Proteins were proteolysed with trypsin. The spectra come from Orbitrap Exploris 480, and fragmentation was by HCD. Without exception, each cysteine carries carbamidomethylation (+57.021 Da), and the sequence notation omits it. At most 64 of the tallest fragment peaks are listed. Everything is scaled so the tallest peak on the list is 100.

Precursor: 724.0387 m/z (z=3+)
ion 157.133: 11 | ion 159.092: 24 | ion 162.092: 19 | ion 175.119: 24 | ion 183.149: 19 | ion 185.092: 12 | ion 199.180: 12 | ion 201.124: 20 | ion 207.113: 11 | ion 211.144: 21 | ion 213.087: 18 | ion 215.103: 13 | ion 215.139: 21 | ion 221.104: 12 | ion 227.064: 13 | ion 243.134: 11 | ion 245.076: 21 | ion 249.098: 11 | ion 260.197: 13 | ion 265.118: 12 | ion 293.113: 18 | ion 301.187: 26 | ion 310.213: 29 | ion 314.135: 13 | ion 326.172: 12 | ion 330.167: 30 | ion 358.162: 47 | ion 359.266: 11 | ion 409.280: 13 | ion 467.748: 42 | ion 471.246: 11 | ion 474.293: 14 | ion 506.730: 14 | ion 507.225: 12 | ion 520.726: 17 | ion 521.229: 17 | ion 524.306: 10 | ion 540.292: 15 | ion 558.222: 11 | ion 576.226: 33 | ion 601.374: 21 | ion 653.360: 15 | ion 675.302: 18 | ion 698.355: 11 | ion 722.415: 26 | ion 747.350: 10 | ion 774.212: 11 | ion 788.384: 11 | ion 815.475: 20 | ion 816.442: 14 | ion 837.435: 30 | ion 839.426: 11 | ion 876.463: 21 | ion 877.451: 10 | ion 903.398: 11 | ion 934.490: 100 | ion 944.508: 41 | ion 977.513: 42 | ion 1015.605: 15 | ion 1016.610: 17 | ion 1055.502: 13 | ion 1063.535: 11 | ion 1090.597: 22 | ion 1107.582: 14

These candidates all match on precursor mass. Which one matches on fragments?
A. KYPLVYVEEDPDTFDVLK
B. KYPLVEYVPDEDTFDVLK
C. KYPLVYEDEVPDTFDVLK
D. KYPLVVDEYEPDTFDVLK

D
Counting the matched b and y ions gives 9 for A, 7 for B, 9 for C and 13 for D.

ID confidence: very high
Marked peaks: 260.197 -> y2, 301.187 -> b5++, 310.213 -> int. PLV, 314.135 -> int. PDT, 359.266 -> y3, 409.280 -> int. PLVV, 467.748 -> y8++, 474.293 -> y4, 524.306 -> int. PLVVD, 601.374 -> b5, 675.302 -> int. PDTFDV, 722.415 -> y6, 815.475 -> b7, 837.435 -> y7, 934.490 -> y8, 944.508 -> b8, 1063.535 -> y9, 1107.582 -> b9